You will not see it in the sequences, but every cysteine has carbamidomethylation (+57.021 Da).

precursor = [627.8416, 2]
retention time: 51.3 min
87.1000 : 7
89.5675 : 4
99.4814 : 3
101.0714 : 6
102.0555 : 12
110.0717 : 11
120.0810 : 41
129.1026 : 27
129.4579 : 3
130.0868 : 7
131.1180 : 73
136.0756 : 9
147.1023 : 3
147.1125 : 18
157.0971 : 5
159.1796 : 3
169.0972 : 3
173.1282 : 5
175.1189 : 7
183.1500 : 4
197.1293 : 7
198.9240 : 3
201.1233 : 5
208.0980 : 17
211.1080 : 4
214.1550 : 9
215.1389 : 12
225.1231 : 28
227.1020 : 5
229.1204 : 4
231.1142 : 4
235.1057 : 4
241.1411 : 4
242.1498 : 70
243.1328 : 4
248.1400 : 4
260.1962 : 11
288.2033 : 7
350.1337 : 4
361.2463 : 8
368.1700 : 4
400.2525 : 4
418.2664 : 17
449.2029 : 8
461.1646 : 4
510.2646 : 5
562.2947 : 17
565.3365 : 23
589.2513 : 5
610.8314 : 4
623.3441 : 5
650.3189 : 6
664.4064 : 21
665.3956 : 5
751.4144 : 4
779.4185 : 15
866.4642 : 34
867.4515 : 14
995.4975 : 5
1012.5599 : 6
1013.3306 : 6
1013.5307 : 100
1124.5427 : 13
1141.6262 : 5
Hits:
#1 LQFSDVFGTLK	high
Mods: none
Molecular formula: C59H91N13O17
Theoretical neutral mass: 1253.6656 Da
Precursor mass error: +2.4 ppm
Explained intensity: 64%
Bond coverage: 9 of 10
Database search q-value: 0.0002
Protein: Glutamine synthetase (glnA, B0M8Z4)
Neutral mass: 1253.669 Da
Residues the ladder does not order: L1-Q2
Peak annotations: y1+ = 147.1125; y2+ = 260.1962; y3+ = 361.2463; y4+ = 418.2664; y5+ = 565.3365; y6+ = 664.4064; y7+ = 779.4185; y8+ = 866.4642; y9+ = 1013.5307; b2+ = 242.1498; b9+ = 995.4975; y1-H2O+ = 129.1026; y1-NH3+ = 130.0868; y4-H2O+ = 400.2525; y10-NH3+ = 1124.5427; y10-H2O++ = 562.2947; b2-NH3+ = 225.1231; a2+ = 214.1550; int TL-H2O = 197.1293; int TL = 215.1389; int FS = 235.1057; int FSD = 350.1337; int FSDV = 449.2029; imm. Q = 101.0714; imm. F = 120.0810

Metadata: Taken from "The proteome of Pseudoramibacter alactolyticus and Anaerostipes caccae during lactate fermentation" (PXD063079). The study's record names Anaerostipes caccae and Pseudoramibacter alactolyticus. The sample: material: cells; time: mid-exponential phase. The proteins underwent trypsin digestion. Spectra from Q Exactive, fragmentation method HCD.